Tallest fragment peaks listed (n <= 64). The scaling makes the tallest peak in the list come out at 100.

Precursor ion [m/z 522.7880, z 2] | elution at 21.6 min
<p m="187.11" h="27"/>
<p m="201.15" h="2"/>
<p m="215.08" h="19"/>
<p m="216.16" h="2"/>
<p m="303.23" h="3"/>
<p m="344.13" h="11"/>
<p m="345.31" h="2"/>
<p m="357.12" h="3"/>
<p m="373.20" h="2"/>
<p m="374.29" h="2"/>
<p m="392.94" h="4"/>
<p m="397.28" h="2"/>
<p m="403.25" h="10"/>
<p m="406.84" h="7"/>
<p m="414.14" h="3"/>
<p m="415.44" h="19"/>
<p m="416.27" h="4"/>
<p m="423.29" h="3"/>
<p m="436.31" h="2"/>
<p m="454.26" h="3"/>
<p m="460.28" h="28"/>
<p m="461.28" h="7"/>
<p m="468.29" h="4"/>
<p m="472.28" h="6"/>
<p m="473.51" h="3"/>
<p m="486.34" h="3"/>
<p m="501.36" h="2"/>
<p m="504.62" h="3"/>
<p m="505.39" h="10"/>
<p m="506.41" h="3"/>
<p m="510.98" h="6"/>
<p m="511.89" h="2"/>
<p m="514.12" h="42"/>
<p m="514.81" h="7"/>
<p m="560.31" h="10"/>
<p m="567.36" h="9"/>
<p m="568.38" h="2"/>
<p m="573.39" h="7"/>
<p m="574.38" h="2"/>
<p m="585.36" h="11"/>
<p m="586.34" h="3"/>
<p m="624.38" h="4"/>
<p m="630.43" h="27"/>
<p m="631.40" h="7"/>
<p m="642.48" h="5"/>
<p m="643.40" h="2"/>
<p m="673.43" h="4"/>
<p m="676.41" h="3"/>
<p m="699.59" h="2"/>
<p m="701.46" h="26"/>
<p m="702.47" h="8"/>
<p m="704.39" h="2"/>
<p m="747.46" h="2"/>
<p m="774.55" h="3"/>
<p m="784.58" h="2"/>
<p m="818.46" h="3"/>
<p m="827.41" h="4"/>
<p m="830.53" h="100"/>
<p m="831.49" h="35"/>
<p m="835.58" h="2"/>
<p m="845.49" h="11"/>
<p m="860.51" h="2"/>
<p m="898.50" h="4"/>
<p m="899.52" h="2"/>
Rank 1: TIEAGLGGQAK
Posterior probability: 99%
Next best: -
Elemental formula: C44H77N13O16; Monoisotopic mass: 1043.5611 Da; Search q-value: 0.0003
Marked peaks:
  187.11 a(2)
  215.08 b(2)
  344.13 b(3)
  397.28 b(4)-H2O
  403.25 y(4)
  454.26 b(5)-H2O
  460.28 y(5)
  461.28 y(5) isotope
  472.28 b(5)
  514.12 precursor-H2O^2+
  567.36 b(6)-H2O
  568.38 b(6)-H2O isotope
  573.39 y(6)
  574.38 y(6) isotope
  585.36 b(6)
  586.34 b(6) isotope
  624.38 b(7)-H2O
  630.43 y(7)
  631.40 y(7) isotope
  642.48 b(7)
  643.40 b(7) isotope
  701.46 y(8)
  702.47 y(8) isotope
  827.41 b(9)
  830.53 y(9)
  831.49 y(9) isotope
  898.50 b(10)
  899.52 b(10) isotope

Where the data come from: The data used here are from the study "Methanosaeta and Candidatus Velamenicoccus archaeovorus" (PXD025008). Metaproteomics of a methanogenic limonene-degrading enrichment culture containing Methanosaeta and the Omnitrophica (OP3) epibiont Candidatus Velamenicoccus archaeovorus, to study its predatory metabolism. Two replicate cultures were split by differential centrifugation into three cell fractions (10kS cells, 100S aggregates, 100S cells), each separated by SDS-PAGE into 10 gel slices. Sample details: run type: fraction series; organism: Methanosaeta and Candidatus Velamenicoccus archaeovorus (enrichment culture); material: cells; medium: methanogenic medium with limonene as carbon source; fraction: gel slice 10. Proteins were subjected to digestion with trypsin. Mass spectrometer: LTQ Orbitrap Velos. Fragmentation method: CID. Fragment masses are of low resolution, good to about 0.5 m/z.